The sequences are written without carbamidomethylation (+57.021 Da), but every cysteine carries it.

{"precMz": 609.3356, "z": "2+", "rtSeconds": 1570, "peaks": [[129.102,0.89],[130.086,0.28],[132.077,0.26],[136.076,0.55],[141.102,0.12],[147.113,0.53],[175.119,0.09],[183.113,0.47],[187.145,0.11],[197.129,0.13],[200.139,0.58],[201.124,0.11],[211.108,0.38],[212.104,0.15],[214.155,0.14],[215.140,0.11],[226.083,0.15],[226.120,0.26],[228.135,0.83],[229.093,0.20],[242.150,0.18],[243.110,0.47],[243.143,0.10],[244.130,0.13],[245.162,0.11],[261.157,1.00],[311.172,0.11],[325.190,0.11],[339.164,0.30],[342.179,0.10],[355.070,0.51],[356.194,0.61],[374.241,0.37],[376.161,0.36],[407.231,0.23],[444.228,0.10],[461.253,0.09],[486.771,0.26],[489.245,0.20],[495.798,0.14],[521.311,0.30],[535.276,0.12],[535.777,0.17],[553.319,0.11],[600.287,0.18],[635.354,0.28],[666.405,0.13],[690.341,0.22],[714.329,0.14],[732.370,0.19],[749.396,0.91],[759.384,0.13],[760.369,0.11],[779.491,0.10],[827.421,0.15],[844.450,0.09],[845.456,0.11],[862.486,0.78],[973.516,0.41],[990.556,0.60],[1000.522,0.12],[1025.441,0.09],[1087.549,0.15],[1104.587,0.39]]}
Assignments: {"y1 +K": 147.11, "y2 +N": 261.16, "y3 +I": 374.24, "y4 +F": 521.31, "y5 +N": 635.35, "y6 +N": 749.40, "y7 +L": 862.49, "y9 +NQ": 1104.59, "b2 +IN": 228.14, "b3 +Q": 356.19, "y1-H2O": 129.10, "y1-NH3": 130.09, "y2-NH3": 244.13, "y6-NH3": 732.37, "y7-NH3": 845.46, "y8-NH3": 973.52, "y9-NH3": 1087.55, "b2-NH3": 211.11, "b3-NH3": 339.16, "a2": 200.14, "int. QL-CO": 214.16, "int. NN": 229.09, "int. QL": 242.15, "int. NQ": 243.11, "int. LNN": 342.18, "int. NNF": 376.16, "int. LNNF": 489.25}
What it could be:
1. INQLNNFINK (0.99)
Modifications: none
Elemental formula: C54H88N16O16
Theoretical neutral mass: 1216.6564 Da
Error: +0.2 ppm
Cleavages seen: 9 of 9
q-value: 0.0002
Neutral mass: 1216.657 Da
Residues the ladder does not order: none

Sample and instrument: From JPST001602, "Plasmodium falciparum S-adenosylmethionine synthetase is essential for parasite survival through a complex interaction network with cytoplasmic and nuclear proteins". Proteins were digested with trypsin. Dissociation method: HCD.